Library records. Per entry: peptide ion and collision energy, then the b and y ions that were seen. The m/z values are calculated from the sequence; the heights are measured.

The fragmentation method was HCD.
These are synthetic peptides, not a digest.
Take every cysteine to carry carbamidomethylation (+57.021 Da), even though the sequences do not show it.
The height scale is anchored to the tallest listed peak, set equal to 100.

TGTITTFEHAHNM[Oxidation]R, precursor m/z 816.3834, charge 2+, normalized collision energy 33
picco 159.076 int. 22 b2
picco 175.119 int. 32 y1
picco 260.124 int. 100 b3
picco 322.154 int. 6 y2
picco 373.208 int. 14 b4
picco 436.197 int. 17 y3
picco 474.256 int. 8 b5
picco 529.235 int. 9 y8^2
picco 573.256 int. 40 y4
picco 579.759 int. 14 y9^2
picco 598.788 int. 17 b11^2
picco 630.283 int. 32 y10^2
picco 644.293 int. 35 y5
picco 686.825 int. 11 y11^2
picco 737.349 int. 6 y12^2
picco 765.860 int. 6 y13^2
picco 781.352 int. 49 y6
picco 851.415 int. 4 b8
picco 910.395 int. 35 y7
picco 988.473 int. 16 b9
picco 1057.463 int. 32 y8
picco 1059.510 int. 19 b10
picco 1158.511 int. 41 y9
picco 1196.569 int. 81 b11
picco 1259.559 int. 46 y10

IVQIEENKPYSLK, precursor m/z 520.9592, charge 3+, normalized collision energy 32
picco 147.113 int. 100 y1
picco 213.160 int. 54 b2
picco 260.197 int. 24 y2
picco 304.176 int. 8 y5^2
picco 341.218 int. 23 b3
picco 347.229 int. 17 y3
picco 368.224 int. 5 y6^2
picco 425.245 int. 29 y7^2
picco 489.766 int. 5 y8^2
picco 510.292 int. 6 y4
picco 526.293 int. 5 b9^2
picco 554.288 int. 34 y9^2
picco 607.345 int. 65 y5
picco 607.824 int. 2 b10^2
picco 610.830 int. 30 y10^2
picco 651.340 int. 26 b11^2
picco 674.859 int. 22 y11^2
picco 712.388 int. 1 b6
picco 724.393 int. 54 y12^2
picco 735.440 int. 2 y6
picco 849.483 int. 7 y7
picco 978.525 int. 5 y8
picco 1107.568 int. 15 y9
picco 1220.652 int. 8 y10
picco 1301.674 int. 3 b11

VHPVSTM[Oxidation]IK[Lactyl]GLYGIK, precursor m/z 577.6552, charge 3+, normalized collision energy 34
picco 147.113 int. 21 y1
picco 217.132 int. 1 b4^2
picco 237.135 int. 90 b2
picco 260.197 int. 7 y2
picco 311.171 int. 1 b6^2
picco 317.218 int. 24 y3
picco 384.689 int. 1 b7^2
picco 425.755 int. 8 y7^2
picco 433.256 int. 13 b4
picco 441.231 int. 1 b8^2
picco 480.282 int. 28 y4
picco 482.297 int. 3 y8^2
picco 520.288 int. 4 b5
picco 541.289 int. 1 b9^2
picco 555.815 int. 1 y9^2
picco 569.800 int. 1 b10^2
picco 593.366 int. 9 y5
picco 606.339 int. 1 y10^2
picco 621.336 int. 10 b6
picco 626.342 int. 1 b11^2
picco 650.387 int. 100 y6
picco 699.389 int. 2 y12^2
picco 736.384 int. 1 b13^2
picco 747.915 int. 4 y13^2
picco 768.371 int. 27 b7
picco 850.503 int. 58 y7
picco 881.455 int. 12 b8
picco 963.587 int. 30 y8
picco 1081.571 int. 1 b9
picco 1110.623 int. 4 y9
picco 1138.593 int. 4 b10
picco 1211.670 int. 3 y10
picco 1251.677 int. 1 b11
picco 1298.702 int. 9 y11
picco 1397.771 int. 1 y12
picco 1471.761 int. 1 b13

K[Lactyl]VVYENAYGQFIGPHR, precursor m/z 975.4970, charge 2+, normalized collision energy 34
picco 175.119 int. 46 y1
picco 300.192 int. 100 b2
picco 399.260 int. 78 b3
picco 409.231 int. 14 y3
picco 466.252 int. 59 y4
picco 562.324 int. 8 b4
picco 579.336 int. 22 y5
picco 726.405 int. 19 y6
picco 776.371 int. 6 y13^2
picco 876.446 int. 9 b7
picco 911.485 int. 69 y8
picco 1074.548 int. 72 y9
picco 1145.585 int. 43 y10
picco 1259.628 int. 77 y11
picco 1371.658 int. 13 b11
picco 1388.671 int. 71 y12
picco 1551.734 int. 98 y13
picco 1650.802 int. 62 y14

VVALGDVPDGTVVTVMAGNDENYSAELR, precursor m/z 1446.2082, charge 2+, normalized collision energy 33
picco 175.119 int. 19 y1
picco 199.144 int. 57 b2
picco 270.181 int. 98 b3
picco 288.203 int. 31 y2
picco 383.265 int. 18 b4
picco 417.246 int. 12 y3
picco 488.283 int. 7 y4
picco 555.314 int. 83 b6
picco 575.315 int. 23 y5
picco 654.382 int. 20 b7
picco 738.378 int. 20 y6
picco 852.421 int. 24 y7
picco 981.464 int. 49 y8
picco 1096.491 int. 12 y9
picco 1210.533 int. 14 y10
picco 1267.555 int. 61 y11
picco 1338.592 int. 59 y12
picco 1469.633 int. 100 y13
picco 1568.701 int. 22 y14
picco 1669.749 int. 53 y15
picco 1768.817 int. 25 y16
picco 1867.885 int. 13 y17